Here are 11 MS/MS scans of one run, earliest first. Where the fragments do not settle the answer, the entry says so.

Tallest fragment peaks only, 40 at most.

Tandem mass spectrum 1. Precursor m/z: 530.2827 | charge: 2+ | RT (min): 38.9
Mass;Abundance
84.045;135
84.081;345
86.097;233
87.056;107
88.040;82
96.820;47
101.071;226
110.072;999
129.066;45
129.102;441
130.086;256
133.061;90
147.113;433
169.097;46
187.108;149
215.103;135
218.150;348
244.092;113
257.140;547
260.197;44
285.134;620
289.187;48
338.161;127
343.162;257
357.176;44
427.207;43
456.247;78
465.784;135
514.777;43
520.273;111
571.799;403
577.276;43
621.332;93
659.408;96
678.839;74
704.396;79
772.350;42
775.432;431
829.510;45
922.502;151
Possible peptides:
- HFAALSTNAK (prob. 99%)
Measured neutral mass: 1058.551 Da | Stretches of unproven order: S6-N8
Assignments: 84.081 -> K-NH3 immonium; 86.097 -> L/I immonium; 87.056 -> N immonium; 110.072 -> H immonium; 129.102 -> y1-H2O; 130.086 -> y1-NH3; 147.113 -> y1; 218.150 -> y2; 257.140 -> a2; 285.134 -> b2; 338.161 -> b3-H2O; 427.207 -> b4; 520.273 -> y5; 704.396 -> y7; 775.432 -> y8; 922.502 -> y9

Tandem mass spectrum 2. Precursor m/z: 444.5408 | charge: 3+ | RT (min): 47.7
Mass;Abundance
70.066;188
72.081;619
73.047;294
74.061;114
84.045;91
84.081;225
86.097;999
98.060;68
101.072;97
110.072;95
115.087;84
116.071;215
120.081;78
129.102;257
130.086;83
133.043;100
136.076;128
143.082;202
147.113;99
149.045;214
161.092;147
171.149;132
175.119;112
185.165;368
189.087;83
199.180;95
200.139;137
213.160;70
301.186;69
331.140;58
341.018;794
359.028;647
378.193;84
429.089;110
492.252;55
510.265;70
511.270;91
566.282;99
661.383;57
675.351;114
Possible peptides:
- STC[Carbamidomethyl]TGVEM[Oxidation]FRK (prob. 90%)
Measured neutral mass: 1330.601 Da | Stretches of unproven order: S1-T2, T4-R10
Assignments: 72.081 -> V immonium; 74.061 -> y1++; 84.045 -> E-H2O immonium; 84.081 -> K-NH3 immonium; 120.081 -> F immonium; 129.102 -> y1-H2O; 130.086 -> y1-NH3; 133.043 -> C(cam) immonium; 147.113 -> y1; 161.092 -> a2; 189.087 -> b2; 492.252 -> y8++

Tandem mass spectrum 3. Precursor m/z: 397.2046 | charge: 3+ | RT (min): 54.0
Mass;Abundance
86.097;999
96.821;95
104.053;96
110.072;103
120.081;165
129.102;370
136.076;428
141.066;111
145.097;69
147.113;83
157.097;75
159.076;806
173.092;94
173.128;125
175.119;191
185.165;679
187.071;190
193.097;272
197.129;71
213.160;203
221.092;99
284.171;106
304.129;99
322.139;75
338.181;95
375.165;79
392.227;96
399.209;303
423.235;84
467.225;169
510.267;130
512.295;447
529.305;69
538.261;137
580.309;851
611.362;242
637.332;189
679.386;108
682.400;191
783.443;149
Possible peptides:
- DAGYTAVISHR (prob. 99%)
Measured neutral mass: 1188.592 Da | Stretches of unproven order: D1-A2, G3-Y4, S9-H10
Assignments: 86.097 -> L/I immonium; 110.072 -> H immonium; 136.076 -> Y immonium; 145.097 -> internal-TA-CO; 159.076 -> a2; 173.092 -> internal-TA; 175.119 -> y1; 185.165 -> internal-VI-CO; 187.071 -> b2; 193.097 -> internal-GY-CO; 213.160 -> internal-VI; 221.092 -> internal-GY; 304.129 -> internal-GYT-H2O; 322.139 -> internal-GYT; 338.181 -> internal-ISH; 392.227 -> y7++; 399.209 -> y3; 512.295 -> y4; 611.362 -> y5; 682.400 -> y6; 783.443 -> y7

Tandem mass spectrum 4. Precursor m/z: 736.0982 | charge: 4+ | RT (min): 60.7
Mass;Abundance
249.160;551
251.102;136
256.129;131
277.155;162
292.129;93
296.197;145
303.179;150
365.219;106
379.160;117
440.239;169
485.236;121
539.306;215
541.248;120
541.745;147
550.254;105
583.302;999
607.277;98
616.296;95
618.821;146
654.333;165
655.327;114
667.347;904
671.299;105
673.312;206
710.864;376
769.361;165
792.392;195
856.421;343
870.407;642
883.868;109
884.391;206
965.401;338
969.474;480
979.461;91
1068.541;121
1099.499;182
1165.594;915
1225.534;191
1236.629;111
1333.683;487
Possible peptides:
- VGDKDTGPNTGGMGAYSPAPVVTDDVHQR (prob. 99%)
Measured neutral mass: 2940.364 Da | Stretches of unproven order: V1-T6, P8-G12, G14-A15, Q28-R29
Assignments: 251.102 -> internal-YS; 256.129 -> internal-TGP; 292.129 -> internal-GAY; 296.197 -> internal-PVV; 303.179 -> y2; 365.219 -> internal-PAPV; 379.160 -> internal-GAYS; 440.239 -> y3; 485.236 -> y8++; 539.306 -> y4; 541.248 -> b12-H2O++; 541.745 -> b12-NH3++; 550.254 -> b12++; 583.302 -> y10++; 616.296 -> b6; 618.821 -> y11++; 654.333 -> y5; 667.347 -> y12++; 671.299 -> b15-NH3++; 673.312 -> b7; 710.864 -> y13++; 769.361 -> y6; 792.392 -> y14++; 856.421 -> y16++; 870.407 -> y7; 969.474 -> y8; 1068.541 -> y9; 1099.499 -> b12; 1165.594 -> y10; 1236.629 -> y11; 1333.683 -> y12

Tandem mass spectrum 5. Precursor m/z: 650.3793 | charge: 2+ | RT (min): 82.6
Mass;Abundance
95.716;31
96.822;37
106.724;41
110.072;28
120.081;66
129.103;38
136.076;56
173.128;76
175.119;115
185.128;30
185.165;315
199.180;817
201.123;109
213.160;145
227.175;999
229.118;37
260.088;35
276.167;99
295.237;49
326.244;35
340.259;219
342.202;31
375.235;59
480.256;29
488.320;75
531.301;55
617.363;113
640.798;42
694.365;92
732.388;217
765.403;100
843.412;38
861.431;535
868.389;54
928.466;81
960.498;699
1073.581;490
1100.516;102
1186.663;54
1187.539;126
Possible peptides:
- LILASTSPWRR (prob. 25%)
- another sequence or form (prob. 75%)
Measured neutral mass: 1298.744 Da
Assignments: 175.119 -> y1; 185.128 -> internal-LA; 199.180 -> a2; 227.175 -> b2; 340.259 -> b3; 960.498 -> y8; 1073.581 -> y9; 1186.663 -> y10

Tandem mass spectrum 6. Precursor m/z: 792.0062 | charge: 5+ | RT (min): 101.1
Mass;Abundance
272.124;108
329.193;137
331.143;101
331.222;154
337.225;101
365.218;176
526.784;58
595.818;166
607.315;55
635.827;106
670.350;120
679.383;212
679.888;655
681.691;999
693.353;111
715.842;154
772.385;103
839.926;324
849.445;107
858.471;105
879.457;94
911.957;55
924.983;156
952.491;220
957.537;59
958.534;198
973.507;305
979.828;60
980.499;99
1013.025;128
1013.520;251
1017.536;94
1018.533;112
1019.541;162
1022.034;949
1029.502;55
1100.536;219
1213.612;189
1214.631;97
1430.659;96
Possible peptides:
- VTTFGESHGLALGC[Carbamidomethyl]IVDGVPPGIPLTEADLQHDLDRR (prob. 90%)
Measured neutral mass: 3954.995 Da | Stretches of unproven order: V1-L10, V16-V19, G22-I23, P24-D29, L30-D35
Assignments: 272.124 -> internal-VDG; 331.143 -> internal-LGC[Carbamidomethyl]; 331.222 -> y2; 365.218 -> internal-PPGI; 526.784 -> y8++; 607.315 -> b12++; 635.827 -> b13++; 681.691 -> y18+++; 715.842 -> b14++; 772.385 -> b15++; 839.926 -> y14++; 924.983 -> y16++; 973.507 -> y17++; 1013.025 -> y18-H2O++; 1013.520 -> y18-NH3++; 1022.034 -> y18++; 1029.502 -> b10; 1100.536 -> b11; 1213.612 -> b12; 1430.659 -> b14

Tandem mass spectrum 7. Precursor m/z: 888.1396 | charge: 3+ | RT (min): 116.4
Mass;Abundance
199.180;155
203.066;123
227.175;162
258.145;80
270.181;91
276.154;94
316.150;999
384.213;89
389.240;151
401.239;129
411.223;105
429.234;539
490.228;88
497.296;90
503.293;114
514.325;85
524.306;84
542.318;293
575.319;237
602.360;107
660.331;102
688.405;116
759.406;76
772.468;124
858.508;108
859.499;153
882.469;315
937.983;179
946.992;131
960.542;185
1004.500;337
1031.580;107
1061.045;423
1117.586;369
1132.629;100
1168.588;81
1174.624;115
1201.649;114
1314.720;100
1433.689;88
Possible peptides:
- SDLLLLDEPTNHLDLDAVIWLEK (prob. 99%)
Measured neutral mass: 2661.397 Da | Stretches of unproven order: S1-D2, P9-H12, D14-D16, A17-V18, E22-K23
Assignments: 199.180 -> internal-LL-CO; 203.066 -> b2; 227.175 -> internal-LL; 258.145 -> y2-H2O; 276.154 -> y2; 316.150 -> b3; 389.240 -> y3; 401.239 -> a4; 411.223 -> b4-H2O; 429.234 -> b4; 514.325 -> a5; 524.306 -> b5-H2O; 542.318 -> b5; 575.319 -> y4; 688.405 -> y5; 858.508 -> y7; 882.469 -> y15++; 937.983 -> y16-H2O++; 946.992 -> y16++; 1004.500 -> y17++; 1061.045 -> y18++; 1117.586 -> y19++; 1201.649 -> y10; 1314.720 -> y11

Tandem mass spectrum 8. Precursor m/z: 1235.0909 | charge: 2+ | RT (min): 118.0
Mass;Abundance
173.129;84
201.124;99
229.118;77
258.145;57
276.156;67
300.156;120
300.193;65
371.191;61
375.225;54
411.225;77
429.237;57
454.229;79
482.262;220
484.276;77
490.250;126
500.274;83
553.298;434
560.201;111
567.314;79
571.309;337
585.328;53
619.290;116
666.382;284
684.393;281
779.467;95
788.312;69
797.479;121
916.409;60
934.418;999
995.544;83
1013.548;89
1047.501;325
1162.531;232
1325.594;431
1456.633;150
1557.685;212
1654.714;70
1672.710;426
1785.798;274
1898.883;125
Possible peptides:
- SIVEAALLDTMYDLPSMEDVEK (prob. 99%)
Measured neutral mass: 2468.167 Da | Stretches of unproven order: S1-I2, P15-M17, E21-K22
Assignments: 173.129 -> a2; 201.124 -> b2; 229.118 -> internal-VE; 258.145 -> y2-H2O; 276.156 -> y2; 300.156 -> internal-VEA; 300.193 -> b3; 371.191 -> internal-VEAA; 375.225 -> y3; 411.225 -> b4-H2O; 429.237 -> b4; 482.262 -> b5-H2O; 490.250 -> y4; 500.274 -> b5; 553.298 -> b6-H2O; 560.201 -> internal-PSMED; 571.309 -> b6; 619.290 -> y5; 666.382 -> b7-H2O; 684.393 -> b7; 779.467 -> b8-H2O; 797.479 -> b8; 916.409 -> y8-H2O; 934.418 -> y8; 995.544 -> b10-H2O; 1013.548 -> b10; 1047.501 -> y9; 1162.531 -> y10; 1325.594 -> y11; 1456.633 -> y12; 1557.685 -> y13; 1654.714 -> y14-H2O; 1672.710 -> y14; 1785.798 -> y15; 1898.883 -> y16

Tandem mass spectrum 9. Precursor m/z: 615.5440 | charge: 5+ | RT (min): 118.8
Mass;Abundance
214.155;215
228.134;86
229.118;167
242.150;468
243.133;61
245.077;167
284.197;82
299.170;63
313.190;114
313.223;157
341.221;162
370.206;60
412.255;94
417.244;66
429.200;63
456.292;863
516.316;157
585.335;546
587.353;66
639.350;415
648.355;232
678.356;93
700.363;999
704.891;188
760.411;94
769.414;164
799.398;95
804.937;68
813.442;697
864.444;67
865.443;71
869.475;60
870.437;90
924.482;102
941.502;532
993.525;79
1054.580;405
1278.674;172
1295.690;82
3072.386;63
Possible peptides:
- QIALALRDEVADLEAAGIGIIQIDEPALR (prob. 90%)
Measured neutral mass: 3072.684 Da | Stretches of unproven order: Q1-I2, L4-D12, A16-I20, P26-R29
Assignments: 214.155 -> a2; 228.134 -> internal-GIG; 229.118 -> internal-EV; 242.150 -> b2; 243.133 -> internal-LE; 245.077 -> internal-DE; 284.197 -> internal-IGI; 299.170 -> internal-AGIG; 313.190 -> b3; 412.255 -> internal-GIIQ; 429.200 -> internal-ADLE; 456.292 -> y4; 585.335 -> y5; 639.350 -> b12-H2O++; 648.355 -> b12++; 700.363 -> y6; 704.891 -> b13++; 760.411 -> b14-H2O++; 769.414 -> b14++; 804.937 -> b15++; 813.442 -> y7; 924.482 -> y8-NH3; 941.502 -> y8; 993.525 -> b9-NH3; 1054.580 -> y9; 1278.674 -> b12-NH3; 1295.690 -> b12

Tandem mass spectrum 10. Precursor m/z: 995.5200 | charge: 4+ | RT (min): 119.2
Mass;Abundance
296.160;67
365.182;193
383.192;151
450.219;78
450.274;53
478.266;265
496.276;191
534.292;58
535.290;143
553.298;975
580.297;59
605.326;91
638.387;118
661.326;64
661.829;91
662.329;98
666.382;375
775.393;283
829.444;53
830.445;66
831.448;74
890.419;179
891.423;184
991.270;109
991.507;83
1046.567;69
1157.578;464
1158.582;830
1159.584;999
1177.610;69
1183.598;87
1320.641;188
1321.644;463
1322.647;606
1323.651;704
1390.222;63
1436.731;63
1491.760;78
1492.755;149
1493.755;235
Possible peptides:
- QPNFTEKLELPSLQDFGALLEEQSKEISTTIAFVR (prob. 60%)
- another sequence or form (prob. 40%)
Measured neutral mass: 3978.051 Da
Assignments: 991.270 -> parent-NH3++++; 991.507 -> b26+++; 1046.567 -> y19++; 1177.610 -> y21++; 1183.598 -> b10-NH3; 1390.222 -> y25++

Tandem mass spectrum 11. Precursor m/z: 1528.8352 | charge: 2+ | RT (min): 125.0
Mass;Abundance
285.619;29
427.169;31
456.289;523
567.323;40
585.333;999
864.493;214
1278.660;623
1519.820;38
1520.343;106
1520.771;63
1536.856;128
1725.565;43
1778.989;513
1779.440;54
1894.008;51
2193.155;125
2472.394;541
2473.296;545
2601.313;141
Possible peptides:
- [Gln->pyro-Glu]-QIALALRDEVADLEAAGIGIIQIDEPALR (prob. 60%)
- another sequence or form (prob. 40%)
Measured neutral mass: 3055.656 Da
Assignments: 456.289 -> y4; 567.323 -> y5-H2O; 585.333 -> y5; 864.493 -> b8; 1278.660 -> b12; 1519.820 -> parent-H2O++; 1520.771 -> b14; 1536.856 -> y15; 1778.989 -> y17; 1894.008 -> y18; 2193.155 -> y21

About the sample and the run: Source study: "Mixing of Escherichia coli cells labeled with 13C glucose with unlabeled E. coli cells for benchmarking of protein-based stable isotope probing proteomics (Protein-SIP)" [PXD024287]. The sample was taken from Escherichia coli. SDT lysis at 95 °C, FASP tryptic digestion; 400 ng peptides on a C18 precolumn and 50 cm PepMap C18 EASY-Spray column, 140 min gradient, Q Exactive Plus, MS1 resolution 70,000. Sample conditions: strain: K-12; material: cell pellet; medium: M9 minimal medium with glucose. Proteins were digested with trypsin. Mass spectrometer: Q Exactive Plus. Fragmentation method: HCD.